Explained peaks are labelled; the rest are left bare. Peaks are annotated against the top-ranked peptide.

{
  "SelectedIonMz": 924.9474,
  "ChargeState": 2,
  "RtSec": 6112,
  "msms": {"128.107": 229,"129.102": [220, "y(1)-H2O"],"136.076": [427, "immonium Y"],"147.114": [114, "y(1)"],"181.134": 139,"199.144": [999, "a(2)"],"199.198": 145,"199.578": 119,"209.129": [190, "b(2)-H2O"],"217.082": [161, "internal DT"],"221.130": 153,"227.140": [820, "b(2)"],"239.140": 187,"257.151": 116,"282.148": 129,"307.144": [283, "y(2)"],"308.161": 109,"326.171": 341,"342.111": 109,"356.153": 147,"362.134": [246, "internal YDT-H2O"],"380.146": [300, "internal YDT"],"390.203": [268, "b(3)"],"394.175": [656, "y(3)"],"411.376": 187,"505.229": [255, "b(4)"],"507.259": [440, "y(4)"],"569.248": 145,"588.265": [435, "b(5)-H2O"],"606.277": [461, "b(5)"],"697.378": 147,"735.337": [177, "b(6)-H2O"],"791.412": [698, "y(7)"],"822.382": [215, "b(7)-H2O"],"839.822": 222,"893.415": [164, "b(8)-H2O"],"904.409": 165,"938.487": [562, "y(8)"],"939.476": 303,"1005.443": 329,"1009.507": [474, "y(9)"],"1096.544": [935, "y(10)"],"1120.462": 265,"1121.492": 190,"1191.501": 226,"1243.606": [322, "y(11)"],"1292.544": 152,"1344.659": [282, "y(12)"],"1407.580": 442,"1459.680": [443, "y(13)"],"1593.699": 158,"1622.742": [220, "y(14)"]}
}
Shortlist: {"(ac)-ALYDTFSAFGNILSC(cam)K": "85%", "none of these": "15%"}
Modified residues: acetylation on the N-terminus and carbamidomethylation on C15
Theoretical neutral mass: 1847.8764 Da
Precursor error: +2.1 ppm
Matched intensity: 69%
Residues the ladder does not order: A1-L2, G10-I12

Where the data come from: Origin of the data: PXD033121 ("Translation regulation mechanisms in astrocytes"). The sample comes from Mus musculus. The proteins underwent trypsin digestion. The peptide ions were fragmented by HCD; the mass spectrometer was Q Exactive HF.